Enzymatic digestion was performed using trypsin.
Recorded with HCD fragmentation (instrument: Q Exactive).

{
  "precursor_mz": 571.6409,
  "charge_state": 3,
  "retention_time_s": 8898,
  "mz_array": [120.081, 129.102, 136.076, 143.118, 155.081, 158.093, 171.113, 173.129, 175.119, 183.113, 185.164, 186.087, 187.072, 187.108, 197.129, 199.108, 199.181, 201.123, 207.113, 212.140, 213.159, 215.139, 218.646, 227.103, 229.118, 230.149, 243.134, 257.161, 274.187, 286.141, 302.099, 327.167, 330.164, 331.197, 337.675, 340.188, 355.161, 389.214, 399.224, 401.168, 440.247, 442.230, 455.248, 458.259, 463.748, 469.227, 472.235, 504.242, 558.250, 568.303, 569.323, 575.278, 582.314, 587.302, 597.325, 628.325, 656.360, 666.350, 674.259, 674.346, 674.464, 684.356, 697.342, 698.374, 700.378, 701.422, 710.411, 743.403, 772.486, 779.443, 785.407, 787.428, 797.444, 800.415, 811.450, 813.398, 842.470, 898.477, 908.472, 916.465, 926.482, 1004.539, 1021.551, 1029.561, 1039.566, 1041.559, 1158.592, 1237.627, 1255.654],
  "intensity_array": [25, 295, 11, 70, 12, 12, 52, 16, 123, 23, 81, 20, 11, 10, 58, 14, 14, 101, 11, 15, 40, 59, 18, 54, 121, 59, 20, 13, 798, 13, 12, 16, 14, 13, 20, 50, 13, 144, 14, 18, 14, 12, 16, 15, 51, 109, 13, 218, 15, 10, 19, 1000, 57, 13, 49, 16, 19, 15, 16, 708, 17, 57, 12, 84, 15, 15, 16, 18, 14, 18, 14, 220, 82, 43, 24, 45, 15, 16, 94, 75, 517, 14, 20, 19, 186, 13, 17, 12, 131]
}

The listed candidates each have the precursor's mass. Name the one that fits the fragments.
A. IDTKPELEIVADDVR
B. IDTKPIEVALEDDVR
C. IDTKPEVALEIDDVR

A: IDTKPELEIVADDVR. Matching b and y ions: 23 for A, 14 for B and 13 for C.

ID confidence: 0.99
Matched peaks: int VA-CO at 143.118, y1-NH3 at 158.093, int VA at 171.113, y1 at 175.119, int IV-CO at 185.164, int AD at 187.072, int PE-CO at 199.108, a2 at 201.123, int TK-H2O at 212.140, int IV at 213.159, int EL-CO at 215.139, int PE at 227.103, b2 at 229.118, int TK at 230.149, int EL at 243.134, y2-NH3 at 257.161, y2 at 274.187, int VAD at 286.141, int ADD at 302.099, b3 at 330.164, y6^2 at 337.675, int PEL at 340.188, y3 at 389.214, b7^2 at 399.224, int VADD at 401.168, b4-H2O at 440.247, int DTKP at 442.230, b4 at 458.259, b8^2 at 463.748, int PELE at 469.227, y4 at 504.242, y5-NH3 at 558.250, y5 at 575.278, int PELEI at 582.314, y11^2 at 628.325, a6 at 656.360, b6-H2O at 666.350, y6 at 674.346, b6 at 684.356, y7 at 787.428, b7 at 797.444, y14^2 at 800.415, b8-H2O at 908.472, y8 at 916.465, b8 at 926.482, b9-H2O at 1021.551, y9 at 1029.561, b9 at 1039.566, y10 at 1158.592, y11-H2O at 1237.627, y11 at 1255.654